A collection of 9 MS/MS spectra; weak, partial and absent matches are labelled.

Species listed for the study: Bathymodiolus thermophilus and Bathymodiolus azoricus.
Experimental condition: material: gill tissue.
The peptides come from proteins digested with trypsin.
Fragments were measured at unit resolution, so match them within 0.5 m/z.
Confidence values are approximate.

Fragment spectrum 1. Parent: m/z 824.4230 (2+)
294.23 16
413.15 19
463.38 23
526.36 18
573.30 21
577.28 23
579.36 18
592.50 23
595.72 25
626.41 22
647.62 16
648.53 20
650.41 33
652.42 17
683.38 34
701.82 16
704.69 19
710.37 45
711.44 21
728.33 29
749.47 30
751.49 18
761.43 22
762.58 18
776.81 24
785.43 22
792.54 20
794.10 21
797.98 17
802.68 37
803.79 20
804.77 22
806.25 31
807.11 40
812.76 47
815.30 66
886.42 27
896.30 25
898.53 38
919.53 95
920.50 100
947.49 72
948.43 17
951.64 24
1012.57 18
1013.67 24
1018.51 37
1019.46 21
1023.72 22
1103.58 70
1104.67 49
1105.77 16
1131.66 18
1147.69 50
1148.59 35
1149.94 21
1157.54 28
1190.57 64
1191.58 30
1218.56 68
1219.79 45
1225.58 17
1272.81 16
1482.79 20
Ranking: {"SN[Deamidated]GAVSLAWNAISGATK": "75%"}
Peak annotations:
ion	m/z
y5	463.38
y8	761.43
y9	947.49
y10	1018.51
y11	1131.66
y12	1218.56
b5-NH3	413.15
b8-H2O	683.38
p-H2O++	815.30
y9 iso1	948.43
y10 iso1	1019.46

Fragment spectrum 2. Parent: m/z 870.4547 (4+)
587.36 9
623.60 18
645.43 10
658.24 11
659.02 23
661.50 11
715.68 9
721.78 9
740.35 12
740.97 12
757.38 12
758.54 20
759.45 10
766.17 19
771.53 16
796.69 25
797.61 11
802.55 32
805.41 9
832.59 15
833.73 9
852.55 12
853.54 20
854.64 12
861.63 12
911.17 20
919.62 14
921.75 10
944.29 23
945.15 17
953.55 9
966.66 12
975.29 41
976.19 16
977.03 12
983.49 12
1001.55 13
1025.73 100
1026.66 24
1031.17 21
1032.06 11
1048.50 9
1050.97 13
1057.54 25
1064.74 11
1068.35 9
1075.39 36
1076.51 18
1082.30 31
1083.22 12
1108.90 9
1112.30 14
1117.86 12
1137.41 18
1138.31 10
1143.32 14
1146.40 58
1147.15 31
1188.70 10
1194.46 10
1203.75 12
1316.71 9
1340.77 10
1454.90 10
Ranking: {"IGTVYAGQN[Deamidated]GIIGALTENLIDTSKESDADISALK": "85%"}
Peak annotations:
ion	m/z
y8	832.59
y9	919.62
y10	1048.50
y18++	975.29
y19++	1025.73
y20++	1082.30
y21++	1117.86
y22++	1146.40
y23+++	802.55
b11	1075.39
b12	1188.70
b14	1316.71
b6-H2O	587.36
b11-H2O	1057.54
y8 iso1	833.73
b11 iso1	1076.51

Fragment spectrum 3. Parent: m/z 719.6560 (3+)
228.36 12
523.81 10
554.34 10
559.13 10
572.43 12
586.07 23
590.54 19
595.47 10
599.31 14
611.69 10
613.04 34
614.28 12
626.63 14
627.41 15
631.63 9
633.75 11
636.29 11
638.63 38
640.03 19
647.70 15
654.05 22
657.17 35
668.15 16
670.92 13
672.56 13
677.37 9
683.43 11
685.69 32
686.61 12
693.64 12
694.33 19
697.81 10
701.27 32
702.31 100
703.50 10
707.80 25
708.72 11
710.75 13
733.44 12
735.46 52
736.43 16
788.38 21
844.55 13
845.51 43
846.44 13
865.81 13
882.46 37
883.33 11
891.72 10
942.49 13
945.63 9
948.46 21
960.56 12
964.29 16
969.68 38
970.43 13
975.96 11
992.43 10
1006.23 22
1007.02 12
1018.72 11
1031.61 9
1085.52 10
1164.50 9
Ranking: {"NVRDESSGN[Deamidated]GGNSFYYYVK": "95%"}
Peak annotations:
ion	m/z
y4	572.43
y5	735.46
y6	882.46
y7	969.68
y10++	599.31
y11++	657.17
y12++	685.69
b6	701.27
b7	788.38
b8	845.51
b9	960.56
b13++	638.63
b18++	1006.23
y4-H2O	554.34
b6-H2O	683.43
y5 iso1	736.43
b8 iso1	846.44
y6 iso1	883.33

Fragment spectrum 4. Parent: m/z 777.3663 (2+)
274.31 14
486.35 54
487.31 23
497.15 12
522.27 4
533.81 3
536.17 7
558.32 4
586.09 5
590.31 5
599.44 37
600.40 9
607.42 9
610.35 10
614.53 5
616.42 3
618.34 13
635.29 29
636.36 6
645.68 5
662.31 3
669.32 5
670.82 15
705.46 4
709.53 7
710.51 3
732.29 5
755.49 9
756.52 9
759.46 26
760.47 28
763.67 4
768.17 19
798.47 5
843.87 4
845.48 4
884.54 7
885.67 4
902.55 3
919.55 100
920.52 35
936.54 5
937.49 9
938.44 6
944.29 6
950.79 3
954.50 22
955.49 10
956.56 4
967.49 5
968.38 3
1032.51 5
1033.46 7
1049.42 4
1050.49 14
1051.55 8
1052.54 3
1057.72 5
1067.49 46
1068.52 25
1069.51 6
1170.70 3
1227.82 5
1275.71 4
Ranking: {"DFYNEEGVIPDVR as its M+1 isotope": "99%"}
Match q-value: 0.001
Peak annotations:
ion	m/z
y2	274.31
y4	486.35
y5	599.44
y7	755.49
y8	884.54
b5	669.32
b6	798.47
b8	954.50
b9	1067.49
b4-H2O	522.27
b8-H2O	936.54
b8-NH3	937.49
b9-NH3	1050.49
p-H2O++	768.17
y4 iso1	487.31
y5 iso1	600.40
y8 iso1	885.67
b8-NH3 iso1	938.44
b8 iso1	955.49
b9-NH3 iso1	1051.55
b9 iso1	1068.52

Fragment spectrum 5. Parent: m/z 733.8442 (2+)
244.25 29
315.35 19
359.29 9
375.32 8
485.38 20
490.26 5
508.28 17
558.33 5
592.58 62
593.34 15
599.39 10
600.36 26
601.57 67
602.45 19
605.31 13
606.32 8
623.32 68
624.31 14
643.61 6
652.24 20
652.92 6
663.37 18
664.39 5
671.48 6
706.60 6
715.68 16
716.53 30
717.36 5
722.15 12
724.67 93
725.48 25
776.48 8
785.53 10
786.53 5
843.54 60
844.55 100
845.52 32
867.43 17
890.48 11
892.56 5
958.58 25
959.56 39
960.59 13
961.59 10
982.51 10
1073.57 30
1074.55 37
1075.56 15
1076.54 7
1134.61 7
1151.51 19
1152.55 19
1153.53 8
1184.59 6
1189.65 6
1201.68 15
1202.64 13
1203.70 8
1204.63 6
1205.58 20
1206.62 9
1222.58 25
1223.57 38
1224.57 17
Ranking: {"YTQDDPFN[Deamidated]GLAPK": "98%"}
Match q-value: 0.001
Peak annotations:
ion	m/z
y2	244.25
y3	315.35
y5	485.38
y6	600.36
y8	844.55
y9	959.56
y10	1074.55
y11	1202.64
b4	508.28
b5	623.32
b7	867.43
b8	982.51
b11	1223.57
y11-H2O	1184.59
b3-H2O	375.32
b4-H2O	490.26
b5-H2O	605.31
b10-H2O	1134.61
b11-H2O	1205.58
p-H2O++	724.67
b5 iso1	624.31
y8 iso1	845.52
y9 iso1	960.59
y10 iso1	1075.56
y11 iso1	1203.70
b11-H2O iso1	1206.62
b11 iso1	1224.57

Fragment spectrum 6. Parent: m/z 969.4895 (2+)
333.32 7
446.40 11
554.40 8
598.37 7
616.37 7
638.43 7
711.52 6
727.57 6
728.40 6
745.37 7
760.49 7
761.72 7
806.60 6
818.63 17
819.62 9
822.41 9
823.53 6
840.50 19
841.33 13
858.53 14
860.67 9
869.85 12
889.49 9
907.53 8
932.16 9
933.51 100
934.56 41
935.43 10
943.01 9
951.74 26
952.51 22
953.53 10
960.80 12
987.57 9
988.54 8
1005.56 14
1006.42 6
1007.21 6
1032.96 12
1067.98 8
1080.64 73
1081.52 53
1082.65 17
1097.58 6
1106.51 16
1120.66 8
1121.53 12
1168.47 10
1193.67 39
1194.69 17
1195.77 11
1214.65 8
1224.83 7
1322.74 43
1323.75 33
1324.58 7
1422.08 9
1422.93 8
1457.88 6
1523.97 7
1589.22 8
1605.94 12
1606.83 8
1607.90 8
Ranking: {"AEAGSTVELFN[Deamidated]GTTLLGEK": "99%"}
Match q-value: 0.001
Peak annotations:
ion	m/z
y3	333.32
y4	446.40
y8	818.63
y9	933.51
y10	1080.64
y11	1193.67
y12	1322.74
y13++	711.52
y17++	869.85
b7	616.37
b8	745.37
b9	858.53
b10	1005.56
b11	1120.66
b16	1605.94
y17-H2O++	860.67
b7-H2O	598.37
b8-H2O	727.57
b9-H2O	840.50
b10-H2O	987.57
p-H2O++	960.80
y8 iso1	819.62
b9-H2O iso1	841.33
y9 iso1	934.56
b10 iso1	1006.42
y10 iso1	1081.52
y11 iso1	1194.69
y12 iso1	1323.75
b16 iso1	1606.83

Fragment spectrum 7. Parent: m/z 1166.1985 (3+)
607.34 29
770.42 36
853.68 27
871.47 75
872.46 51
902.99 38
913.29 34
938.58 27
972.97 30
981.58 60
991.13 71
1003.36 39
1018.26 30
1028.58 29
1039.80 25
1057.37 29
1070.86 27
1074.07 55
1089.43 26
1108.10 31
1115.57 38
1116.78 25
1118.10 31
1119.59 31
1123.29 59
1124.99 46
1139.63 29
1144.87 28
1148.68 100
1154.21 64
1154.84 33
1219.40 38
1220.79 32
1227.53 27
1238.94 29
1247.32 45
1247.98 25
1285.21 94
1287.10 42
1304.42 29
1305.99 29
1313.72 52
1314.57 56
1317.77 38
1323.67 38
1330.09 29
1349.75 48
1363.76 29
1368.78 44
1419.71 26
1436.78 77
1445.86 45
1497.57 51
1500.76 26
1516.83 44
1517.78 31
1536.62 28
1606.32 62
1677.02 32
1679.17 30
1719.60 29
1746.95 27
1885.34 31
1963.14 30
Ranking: {"TIAENTNTGTELGTLSATDADAN[Deamidated]DTFTYTSSNAK": "65%", "TIAEN[Deamidated]TNTGTELGTLSATDADANDTFTYTSSNAK": "5%", "TIAENTN[Deamidated]TGTELGTLSATDADANDTFTYTSSNAK": "5%"}
Peak annotations under the best match:
ion	m/z
y6	607.34
y7	770.42
y8	871.47
y9	1018.26
y10	1119.59
y12	1349.75
y19++	991.13
y24++	1247.98
y31++	1606.32
b10	1003.36
b15	1516.83
b20++	981.58
b26++	1313.72
b28++	1445.86
y18-H2O++	938.58
b12-H2O	1227.53
b23-H2O++	1123.29
b28-H2O++	1436.78
y24-H2O++ or y24-NH3++	1238.94
y8 iso1	872.46
b15 iso1	1517.78

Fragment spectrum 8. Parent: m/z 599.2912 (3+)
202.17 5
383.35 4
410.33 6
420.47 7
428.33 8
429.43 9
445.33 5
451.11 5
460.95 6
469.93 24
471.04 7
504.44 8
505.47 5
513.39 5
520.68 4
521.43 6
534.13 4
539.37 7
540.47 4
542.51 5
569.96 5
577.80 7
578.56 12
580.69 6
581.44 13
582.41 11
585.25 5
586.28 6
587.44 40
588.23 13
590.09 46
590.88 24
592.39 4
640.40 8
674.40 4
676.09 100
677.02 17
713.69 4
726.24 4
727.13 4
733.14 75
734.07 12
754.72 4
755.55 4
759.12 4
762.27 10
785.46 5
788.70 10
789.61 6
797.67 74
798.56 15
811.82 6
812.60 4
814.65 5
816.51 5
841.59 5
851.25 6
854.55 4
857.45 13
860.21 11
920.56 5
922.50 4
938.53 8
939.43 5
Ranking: {"SNENPVFYVQYAHAR as its M+1 isotope": "99%"}
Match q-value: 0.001
Peak annotations:
ion	m/z
y3	383.35
y8++	504.44
y9++	577.80
y11++	676.09
y12++	733.14
y13++	797.67
y14++	854.55
b2	202.17
b10++	590.09

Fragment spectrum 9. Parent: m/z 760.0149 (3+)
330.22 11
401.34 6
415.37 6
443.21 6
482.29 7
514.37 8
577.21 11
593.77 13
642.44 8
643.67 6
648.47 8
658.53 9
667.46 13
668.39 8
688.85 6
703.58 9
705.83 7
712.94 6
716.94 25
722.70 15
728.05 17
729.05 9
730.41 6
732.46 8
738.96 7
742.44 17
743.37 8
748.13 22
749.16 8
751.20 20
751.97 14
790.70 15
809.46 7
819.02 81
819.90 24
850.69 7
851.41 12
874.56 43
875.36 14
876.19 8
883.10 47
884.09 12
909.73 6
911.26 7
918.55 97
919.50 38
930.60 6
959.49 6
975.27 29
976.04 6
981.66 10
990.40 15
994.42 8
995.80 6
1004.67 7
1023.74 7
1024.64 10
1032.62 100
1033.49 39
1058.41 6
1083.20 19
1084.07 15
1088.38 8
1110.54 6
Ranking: {"ITDIAQGFVM[Oxidation]N[Deamidated]GENVEDHSGK": "70%", "ITDIAQGFVM[Oxidation]NGEN[Deamidated]VEDHSGK": "20%"}
Peak annotations under the best match:
ion	m/z
y11++	593.77
y12++	667.46
y13++	716.94
y14++	790.70
y15++	819.02
y16++	883.10
y17++	918.55
y18++	975.27
y19++	1032.62
y20++	1083.20
y20+++	722.70
b3	330.22
b4	443.21
b5	514.37
b6	642.44
b18++	994.42